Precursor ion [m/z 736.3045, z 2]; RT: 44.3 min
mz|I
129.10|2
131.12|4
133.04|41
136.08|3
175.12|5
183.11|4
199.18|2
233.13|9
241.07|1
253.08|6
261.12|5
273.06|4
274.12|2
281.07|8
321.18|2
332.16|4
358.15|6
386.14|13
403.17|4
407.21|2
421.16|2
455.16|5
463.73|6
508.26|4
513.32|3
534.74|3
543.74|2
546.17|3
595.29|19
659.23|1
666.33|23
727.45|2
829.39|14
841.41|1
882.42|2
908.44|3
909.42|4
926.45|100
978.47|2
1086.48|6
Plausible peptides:
1) C(+39.99)ELC(+57.02)PYASTTMR - likely
Measured neutral mass: 1470.594 Da
Marked peaks:
* 175.12 = y1
* 407.21 = y3
* 508.26 = y4
* 595.29 = y5
* 666.33 = y6
* 829.39 = y7
* 926.45 = y8
* 463.73 = y8^2+
* 1086.48 = y9
* 543.74 = y9^2+
* 273.06 = b2
* 386.14 = b3
* 546.17 = b4
* 908.44 = y8-H2O
* 909.42 = y8-NH3
* 534.74 = y9-H2O^2+
* 358.15 = a3
* 233.13 = PY-CO internal
* 261.12 = PY internal
* 274.12 = LC(+57.02) internal
* 332.16 = PYA internal
* 403.17 = ELC(+57.02) internal
* 421.16 = C(+57.02)PY internal
* 133.04 = imm C(cam)
* 136.08 = imm Y

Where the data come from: Origin (species): Trichoplusia ni. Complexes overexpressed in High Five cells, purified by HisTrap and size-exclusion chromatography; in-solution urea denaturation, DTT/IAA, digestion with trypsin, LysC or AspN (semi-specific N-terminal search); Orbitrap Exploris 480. Sample details: strain: High Five cells; material: purified recombinant human UBR4/KCMF1/CALM1 complex with copurified insect proteins; extract: HisTrap affinity and size-exclusion purification. The peptides come from proteins digested with trypsin. Tandem mass spectra were obtained on Orbitrap Exploris 480 by means of HCD fragmentation.